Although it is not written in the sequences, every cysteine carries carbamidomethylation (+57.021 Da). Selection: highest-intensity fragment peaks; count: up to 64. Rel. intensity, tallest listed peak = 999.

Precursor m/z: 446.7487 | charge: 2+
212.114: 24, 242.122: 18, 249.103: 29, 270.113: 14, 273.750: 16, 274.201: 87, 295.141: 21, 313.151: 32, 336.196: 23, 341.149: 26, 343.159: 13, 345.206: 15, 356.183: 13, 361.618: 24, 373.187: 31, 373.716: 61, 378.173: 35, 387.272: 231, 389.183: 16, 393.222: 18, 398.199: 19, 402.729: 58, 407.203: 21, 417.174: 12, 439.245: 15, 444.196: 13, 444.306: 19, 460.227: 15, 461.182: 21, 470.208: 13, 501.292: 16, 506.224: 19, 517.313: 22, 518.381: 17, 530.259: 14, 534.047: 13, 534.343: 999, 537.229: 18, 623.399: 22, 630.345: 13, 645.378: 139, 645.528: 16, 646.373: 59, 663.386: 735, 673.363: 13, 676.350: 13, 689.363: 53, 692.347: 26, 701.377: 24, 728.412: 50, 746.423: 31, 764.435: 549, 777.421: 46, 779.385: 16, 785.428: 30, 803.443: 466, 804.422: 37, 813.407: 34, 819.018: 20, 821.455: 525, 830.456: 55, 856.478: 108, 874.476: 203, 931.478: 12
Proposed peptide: AGTEFLVR [firm]
Modified residues: none | Formula: C40H65N11O12 | Theoretical neutral mass: 891.4814 Da | Matched intensity: 72% | Neutral mass: 891.483 Da
Ion assignments: [(534.343, "y4+"), (663.386, "y5+"), (764.435, "y6+"), (821.455, "y7+"), (803.443, "y7-H2O+"), (387.272, "y3+"), (645.378, "y5-H2O+"), (373.716, "y6-H2O++"), (804.422, "y7-NH3+"), (746.423, "y6-H2O+"), (341.149, "b4-H2O+"), (517.313, "y4-NH3+"), (506.224, "b5+")]

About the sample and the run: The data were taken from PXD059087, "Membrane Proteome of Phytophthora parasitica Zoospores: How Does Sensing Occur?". Sampled organism(s): Phytophthora nicotianae. Experimental condition: material: zoospore flagella membrane fraction; time: zoospore stage; medium: V8 liquid medium, then 2% water agar for 7 days, zoospores released in water; extract: membrane-enriched (Mem-PER), SDS-PAGE gel band in-gel tryptic digest. Proteins were proteolysed with trypsin. The measurements were made on timsTOF Pro.